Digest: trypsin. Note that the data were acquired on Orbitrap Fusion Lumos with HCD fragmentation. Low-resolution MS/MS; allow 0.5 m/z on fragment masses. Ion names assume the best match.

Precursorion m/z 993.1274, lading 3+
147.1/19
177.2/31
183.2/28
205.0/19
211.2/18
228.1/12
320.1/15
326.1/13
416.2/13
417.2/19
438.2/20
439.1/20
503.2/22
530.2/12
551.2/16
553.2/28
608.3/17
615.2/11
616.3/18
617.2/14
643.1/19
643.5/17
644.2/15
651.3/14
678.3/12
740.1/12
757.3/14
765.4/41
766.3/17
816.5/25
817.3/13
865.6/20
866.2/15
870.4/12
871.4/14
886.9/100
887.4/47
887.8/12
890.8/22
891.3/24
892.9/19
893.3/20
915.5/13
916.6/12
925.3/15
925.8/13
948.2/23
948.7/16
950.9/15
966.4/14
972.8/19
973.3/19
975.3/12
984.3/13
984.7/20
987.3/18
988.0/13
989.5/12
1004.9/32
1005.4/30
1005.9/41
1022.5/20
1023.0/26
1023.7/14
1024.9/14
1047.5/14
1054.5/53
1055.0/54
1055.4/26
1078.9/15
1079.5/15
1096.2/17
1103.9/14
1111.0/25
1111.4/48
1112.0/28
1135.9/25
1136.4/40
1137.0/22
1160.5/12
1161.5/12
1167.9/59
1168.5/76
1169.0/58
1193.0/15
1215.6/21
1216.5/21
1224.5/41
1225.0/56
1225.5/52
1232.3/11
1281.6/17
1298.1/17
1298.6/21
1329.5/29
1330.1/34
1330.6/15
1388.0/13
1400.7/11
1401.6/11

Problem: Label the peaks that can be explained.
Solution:
* 147.1 = y1
* 177.2 = a2
* 205.0 = b2
* 320.1 = b3
* 417.2 = b4
* 438.2 = y3
* 530.2 = b5
* 553.2 = y4
* 643.5 = b6
* 651.3 = y5-NH3
* 678.3 = b13(2+)
* 757.3 = b7
* 765.4 = y6
* 766.3 = y6 13C
* 816.5 = b15(2+)
* 870.4 = b8
* 886.9 = y22(3+)
* 890.8 = y14(2+)
* 948.7 = y15(2+)
* 987.3 = precursor-H2O(3+)
* 1004.9 = y16(2+)
* 1054.5 = y17(2+)
* 1111.4 = y18(2+)
* 1168.5 = y19(2+)
* 1225.0 = y20(2+)
* 1330.1 = y22(2+)

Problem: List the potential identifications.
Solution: GFDPLLNLVLDGTM(+15.99)EYM(+15.99)RDPDDQYK, firm

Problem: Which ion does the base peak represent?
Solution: m/z 886.9: y22(3+), the last 22 residues (PLLNLVLDGTMEYMRDPDDQYK), charge 3+.

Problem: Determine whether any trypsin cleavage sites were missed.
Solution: Number missed: 1, directly after R18.